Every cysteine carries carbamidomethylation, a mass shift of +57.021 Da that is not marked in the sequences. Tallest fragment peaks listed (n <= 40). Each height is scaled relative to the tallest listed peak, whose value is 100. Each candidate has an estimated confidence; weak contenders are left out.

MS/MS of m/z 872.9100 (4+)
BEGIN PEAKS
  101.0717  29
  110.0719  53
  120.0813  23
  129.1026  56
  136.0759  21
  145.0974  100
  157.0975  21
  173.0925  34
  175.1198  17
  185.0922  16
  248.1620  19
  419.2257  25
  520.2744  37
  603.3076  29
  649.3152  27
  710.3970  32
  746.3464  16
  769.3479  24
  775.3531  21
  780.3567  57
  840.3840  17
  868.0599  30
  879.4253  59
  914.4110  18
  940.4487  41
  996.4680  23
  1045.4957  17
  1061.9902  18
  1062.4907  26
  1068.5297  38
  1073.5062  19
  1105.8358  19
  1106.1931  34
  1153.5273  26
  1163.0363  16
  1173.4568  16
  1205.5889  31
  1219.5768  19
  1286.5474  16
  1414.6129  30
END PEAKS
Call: TAPSGSEYRHPGASDRPQPTAMN[+0.9840]SIVMETGNTK
Chance of being right: 75%
Other contenders: TAPSGSEYRHPGASDRPQ[+0.9840]PTAMNSIVMETGNTK [10%]; TAPSGSEYRHPGASDRPQPTAMNSIVMETGNTK via the M+1 peak [5%]
Matched peaks (best match): 101.0717 imm(Q), 110.0719 imm(H), 129.1026 y1-H2O, 136.0759 imm(Y), 145.0974 a2, 157.0975 internal-PS-CO, 173.0925 b2, 185.0922 internal-PS, 248.1620 y2, 419.2257 y4, 520.2744 y5, 649.3152 y6, 780.3567 y7, 879.4253 y8, 996.4680 b19^2+, 1073.5062 b21-H2O^2+, 1106.1931 y31^3+, 1153.5273 y22^2+

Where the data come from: The biological source of the sample is Homo sapiens. The sample: material: peripheral blood mononuclear cells; treatment: inflammatory stimulation; extract: nuclear proteins; method: Q Exactive LC-MS/MS. The proteins underwent trypsin digestion. The method of fragmentation was HCD.